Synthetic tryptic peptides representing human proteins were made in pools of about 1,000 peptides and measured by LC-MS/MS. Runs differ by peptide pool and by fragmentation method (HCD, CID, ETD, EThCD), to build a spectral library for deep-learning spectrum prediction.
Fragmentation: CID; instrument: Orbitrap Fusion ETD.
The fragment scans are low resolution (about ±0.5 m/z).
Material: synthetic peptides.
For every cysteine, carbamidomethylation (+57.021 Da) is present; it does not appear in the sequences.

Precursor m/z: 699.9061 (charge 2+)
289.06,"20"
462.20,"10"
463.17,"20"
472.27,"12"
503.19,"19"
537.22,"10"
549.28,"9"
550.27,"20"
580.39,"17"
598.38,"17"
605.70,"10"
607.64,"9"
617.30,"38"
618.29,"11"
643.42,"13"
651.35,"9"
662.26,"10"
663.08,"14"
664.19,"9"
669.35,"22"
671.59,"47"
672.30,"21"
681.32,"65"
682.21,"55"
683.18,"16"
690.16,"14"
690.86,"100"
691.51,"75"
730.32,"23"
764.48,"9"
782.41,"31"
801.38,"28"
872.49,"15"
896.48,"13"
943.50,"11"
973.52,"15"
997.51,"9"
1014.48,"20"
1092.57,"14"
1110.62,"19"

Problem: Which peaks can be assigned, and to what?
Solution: 289.06: y2 +NR, 503.19: y4 +TL, 617.30: y5 +N, 730.32: y6 +L, 801.38: y7 +A, 872.49: y8 +A, 973.52: y9 +T, 598.38: b7, 669.35: b8 +A, 782.41: b9 +L, 896.48: b10 +N, 997.51: b11 +T, 1110.62: b12 +L, 580.39: b7-H2O, 651.35: b8-H2O, 764.48: b9-H2O, 1092.57: b12-H2O, 690.86: precursor-H2O^2, 618.29: y5 M+1

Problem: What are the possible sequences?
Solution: ALVAATAALNTLNR, probability 99%